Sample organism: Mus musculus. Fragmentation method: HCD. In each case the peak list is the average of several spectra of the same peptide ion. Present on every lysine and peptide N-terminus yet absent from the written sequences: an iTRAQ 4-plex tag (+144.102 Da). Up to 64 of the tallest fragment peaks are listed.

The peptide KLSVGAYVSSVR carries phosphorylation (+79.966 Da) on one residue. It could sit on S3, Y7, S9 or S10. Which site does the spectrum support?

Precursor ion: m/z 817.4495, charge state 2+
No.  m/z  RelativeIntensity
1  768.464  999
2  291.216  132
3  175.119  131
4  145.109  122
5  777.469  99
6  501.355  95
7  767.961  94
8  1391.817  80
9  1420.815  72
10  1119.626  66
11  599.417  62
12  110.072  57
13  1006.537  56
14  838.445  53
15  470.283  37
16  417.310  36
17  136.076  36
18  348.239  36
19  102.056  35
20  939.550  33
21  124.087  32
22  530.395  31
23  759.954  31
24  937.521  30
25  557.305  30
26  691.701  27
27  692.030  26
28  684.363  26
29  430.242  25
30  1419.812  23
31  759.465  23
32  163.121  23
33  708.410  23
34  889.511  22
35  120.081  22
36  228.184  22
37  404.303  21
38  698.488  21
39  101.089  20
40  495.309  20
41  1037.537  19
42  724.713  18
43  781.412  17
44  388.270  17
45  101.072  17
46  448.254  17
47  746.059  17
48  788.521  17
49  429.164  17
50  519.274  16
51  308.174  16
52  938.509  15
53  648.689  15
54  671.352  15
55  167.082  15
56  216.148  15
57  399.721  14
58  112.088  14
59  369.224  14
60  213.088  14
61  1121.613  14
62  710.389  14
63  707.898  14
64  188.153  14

Evidence: y7 at 781.412, y8 at 838.445 and y9 at 937.521. Fits S3. Does not fit Y7. The site that agrees with y7 at 781.412, y8 at 838.445 and y9 at 937.521 is S3 and not S9. What is seen for y7 at 781.412, y8 at 838.445 and y9 at 937.521 fits S3 and does not fit S10. The modification is placed on S3, which gives KLS[Phospho]VGAYVSSVR.

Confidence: confident, 99%
Peak labels:
- y1, 175.119
- y4, 448.254
- y6, 710.389
- y7, 781.412
- y8, 838.445
- y9, 937.521
- b1, 417.310
- b2, 530.395
- y4-H2O, 430.242
- y10-H3PO4, 1006.537
- y11-H3PO4, 1119.626
- b3-H3PO4, 599.417
- b4-H3PO4, 698.488
- b7-H3PO4++, 495.309
- prec-H3PO4++, 768.464
- imm. R-NH3, 112.088
- imm. Y, 136.076
- tag ion, 145.109
- y9 13C, 938.509